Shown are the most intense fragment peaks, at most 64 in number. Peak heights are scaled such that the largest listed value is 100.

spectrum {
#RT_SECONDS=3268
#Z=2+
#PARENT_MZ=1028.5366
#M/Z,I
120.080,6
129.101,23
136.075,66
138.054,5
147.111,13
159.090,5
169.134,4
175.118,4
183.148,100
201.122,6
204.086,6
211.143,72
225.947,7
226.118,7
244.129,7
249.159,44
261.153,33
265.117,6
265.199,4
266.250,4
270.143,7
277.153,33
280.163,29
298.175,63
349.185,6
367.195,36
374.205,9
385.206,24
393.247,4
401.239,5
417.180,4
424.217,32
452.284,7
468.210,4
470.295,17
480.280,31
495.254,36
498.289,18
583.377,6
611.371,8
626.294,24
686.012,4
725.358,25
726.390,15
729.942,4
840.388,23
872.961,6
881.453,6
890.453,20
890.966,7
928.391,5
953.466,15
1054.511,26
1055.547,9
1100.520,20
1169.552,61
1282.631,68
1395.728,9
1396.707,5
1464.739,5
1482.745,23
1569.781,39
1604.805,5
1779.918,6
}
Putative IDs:
* YLPLSSILDTLDVMAYNK | 99%
Chemical formula: C94H150N20O29S | Share of listed intensity explained: 79% | Protein match: Beta-hexosaminidase subunit alpha (HEXA, P06865) | Taxon: Homo sapiens | Neutral mass: 2055.059 Da | Residues the ladder does not order: Y1-L2
Peak identities:
| m/z | ion |
|---|---|
| 129.101 | y1-H2O |
| 136.075 | immonium Y |
| 147.111 | y1 |
| 183.148 | internal LP-CO |
| 201.122 | internal LS |
| 211.143 | internal LP |
| 244.129 | y2-NH3 |
| 249.159 | a2 |
| 261.153 | y2 |
| 277.153 | b2 |
| 280.163 | internal PLS-H2O |
| 298.175 | internal PLS |
| 374.205 | b3 |
| 385.206 | internal PLSS |
| 401.239 | internal LSSI |
| 417.180 | internal DVMA |
| 424.217 | y3 |
| 495.254 | y4 |
| 498.289 | internal PLSSI |
| 611.371 | internal PLSSIL |
| 626.294 | y5 |
| 725.358 | y6 |
| 840.388 | y7 |
| 881.453 | y16-H2O²⁺ |
| 890.453 | y16²⁺ |
| 953.466 | y8 |
| 1054.511 | y9 |
| 1169.552 | y10 |
| 1282.631 | y11 |
| 1395.728 | y12 |
| 1464.739 | y13-H2O |
| 1482.745 | y13 |
| 1569.781 | y14 |
| 1779.918 | y16 |

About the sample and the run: The biological source of the sample is Homo sapiens. Conditions of this sample: material: urine; clinical group: healthy; extract: protein fraction (ultrafiltration retentate, digested); fraction: fraction 3-5; method: LC-MS/MS, Q Exactive. Ions fragmented via HCD.